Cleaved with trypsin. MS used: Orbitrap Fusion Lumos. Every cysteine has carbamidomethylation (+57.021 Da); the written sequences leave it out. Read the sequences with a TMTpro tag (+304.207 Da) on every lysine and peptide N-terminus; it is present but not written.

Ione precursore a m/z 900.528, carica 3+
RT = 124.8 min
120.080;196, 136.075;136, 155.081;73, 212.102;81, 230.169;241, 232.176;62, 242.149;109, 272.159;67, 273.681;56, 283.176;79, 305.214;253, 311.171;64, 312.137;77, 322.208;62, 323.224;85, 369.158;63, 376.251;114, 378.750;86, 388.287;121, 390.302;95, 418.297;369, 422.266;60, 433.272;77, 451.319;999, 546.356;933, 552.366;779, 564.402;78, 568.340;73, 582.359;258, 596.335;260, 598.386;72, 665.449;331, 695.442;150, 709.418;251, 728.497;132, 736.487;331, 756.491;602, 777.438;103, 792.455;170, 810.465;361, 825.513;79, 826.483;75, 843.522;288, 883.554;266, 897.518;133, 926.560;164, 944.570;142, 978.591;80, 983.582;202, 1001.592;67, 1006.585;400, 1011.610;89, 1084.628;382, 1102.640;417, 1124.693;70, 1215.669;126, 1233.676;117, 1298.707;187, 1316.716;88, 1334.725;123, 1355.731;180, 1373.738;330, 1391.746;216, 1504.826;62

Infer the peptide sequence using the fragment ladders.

For precursor m/z 900.528 and charge 3+: neutral mass 2698.562 Da.

In the y series, reading runs from the C-terminus and begins at water plus a proton (19.018):
y1 451.319: +432.301 = K(+304.21)
y2 552.366: +101.047 = T
y3 665.449: +113.083 = L/I
y4 736.487: +71.038 = A
y5 883.554: +147.067 = F
y6 1011.610: +128.056 = Q
y7 1124.693: +113.083 = L/I
MH+ minus the last y ion: 1574.88 = unidentified residues

b series | from N-terminus | start H+ (1.007):
b1 418.297: +417.290 = L/I with the terminal +304.21
b2 546.356: +128.059 = Q
b4 756.491: +210.135 = tentatively L/I + P, order unknown
b5 843.522: +87.031 = S
b6 944.570: +101.048 = T
b7 1001.592: +57.022 = G
b8 1102.640: +101.048 = T
b9 1233.676: +131.036 = M
b10 1334.725: +101.049 = T
b11 1391.746: +57.021 = G
b12 1504.826: +113.080 = L/I

Joining the ladders at b 1504.826 and y 1124.693: 71.06 = A

Result: LQ<gap 210.135>STGTMTGLALQFALTK, incomplete where a mass is shown. L is written for L/I.

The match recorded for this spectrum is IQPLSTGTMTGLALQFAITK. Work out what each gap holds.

210.135 = PL (calculated 210.137)
Its calculated mass is 2698.559 Da, and the precursor gives 2698.562.

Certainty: 0.99
Peaks accounted for: 451.319 y1, 552.366 y2, 665.449 y3, 736.487 y4, 883.554 y5, 1011.610 y6, 1124.693 y7, 418.297 b1, 546.356 b2, 756.491 b4, 843.522 b5, 944.570 b6, 1001.592 b7, 1102.640 b8, 1233.676 b9, 1334.725 b10, 1391.746 b11, 1504.826 b12, 433.272 y5-H2O 2+, 825.513 b5-H2O, 926.560 b6-H2O, 983.582 b7-H2O, 1084.628 b8-H2O, 1215.669 b9-H2O, 1316.716 b10-H2O, 1373.738 b11-H2O, 390.302 a1, 728.497 a4, 242.149 internal LQ, 272.159 internal TGL, 120.080 F immonium, 305.214 whole tag